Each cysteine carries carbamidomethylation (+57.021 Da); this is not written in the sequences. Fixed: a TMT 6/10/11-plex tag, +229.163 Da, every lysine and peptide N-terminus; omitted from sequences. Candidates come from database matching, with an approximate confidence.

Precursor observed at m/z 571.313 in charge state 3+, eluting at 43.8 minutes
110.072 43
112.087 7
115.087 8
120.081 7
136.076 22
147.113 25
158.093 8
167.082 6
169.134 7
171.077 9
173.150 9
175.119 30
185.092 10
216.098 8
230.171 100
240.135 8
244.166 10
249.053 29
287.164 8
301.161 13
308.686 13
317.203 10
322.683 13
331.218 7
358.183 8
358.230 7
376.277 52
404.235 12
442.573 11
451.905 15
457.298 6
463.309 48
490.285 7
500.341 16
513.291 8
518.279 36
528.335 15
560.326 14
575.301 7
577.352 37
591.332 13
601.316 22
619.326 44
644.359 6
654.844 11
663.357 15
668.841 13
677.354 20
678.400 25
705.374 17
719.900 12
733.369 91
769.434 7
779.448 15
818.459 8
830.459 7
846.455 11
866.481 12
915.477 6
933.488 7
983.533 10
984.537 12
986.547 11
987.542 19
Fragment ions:
376.28,y1+ +K
463.31,y2+ +S
577.35,y3+ +N
678.40,y4+ +T
779.45,y5+ +T
866.48,y6+ +S
490.29,y7++ +L
317.20,b1+ +S
404.24,b2+ +S
518.28,b3+ +N
619.33,b4+ +T
733.37,b5+ +N
846.46,b6+ +L
933.49,b7+ +S
560.33,y3-NH3+
601.32,b4-H2O+
915.48,b7-H2O+
591.33,a4+
705.37,a5+
818.46,a6+
216.10,internal NT
230.17,tag ion
Assignment: SSNTNLSTTNSK (firm, 99%)
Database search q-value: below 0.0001
Protein's organism: Drosophila melanogaster
Observed mass: 1710.917 Da
Residues whose order the peaks leave open: none

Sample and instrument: Organism(s): Drosophila melanogaster. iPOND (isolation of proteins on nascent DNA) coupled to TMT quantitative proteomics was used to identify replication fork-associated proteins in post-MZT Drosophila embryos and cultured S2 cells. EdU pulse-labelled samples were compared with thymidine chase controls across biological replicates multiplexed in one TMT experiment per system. Sample conditions: extract: iPOND streptavidin pull-down of EdU-labelled nascent chromatin; multiplexed conditions: EdU pulse and thymidine chase replicates. Proteins were cut into peptides with trypsin. Fragmented by HCD.